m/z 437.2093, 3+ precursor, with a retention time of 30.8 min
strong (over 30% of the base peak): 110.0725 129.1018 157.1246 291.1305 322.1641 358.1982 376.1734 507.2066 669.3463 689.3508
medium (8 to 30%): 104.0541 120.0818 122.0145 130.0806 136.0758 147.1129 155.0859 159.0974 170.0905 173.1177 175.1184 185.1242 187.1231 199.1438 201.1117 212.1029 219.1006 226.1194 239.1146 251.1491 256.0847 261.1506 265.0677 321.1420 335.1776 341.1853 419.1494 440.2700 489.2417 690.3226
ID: THHISNIC(mmts)PNK, probability 0.99
Modified residues: methylthio (MMTS) blocking on C8
Chemical formula: C54H88N18O16S2
Precursor mass error: -0.5 ppm
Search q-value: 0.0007
Protein: Sn-1 protein (LOC102602597, M1CYW5)
Position in protein: 28-38
Taxon: Solanum tuberosum
Neutral mass: 1308.606 Da
Peak annotations:
129.1018  y1-18
110.0725  imm(H)
376.1734  b3
507.2066  y4
147.1129  y1
239.1146  b2
341.1853  y3-17

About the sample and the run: The material is from Solanum tuberosum. Lyophilized tuber tissue solubilized in ammonium bicarbonate/SDS, acetone precipitated, Lys-C and trypsin digested; nanoACQUITY BEH C18 nano-LC (5-35% acetonitrile, 180 min) coupled to Q Exactive, data-dependent MS/MS. The digestion used trypsin. The data come from Q Exactive.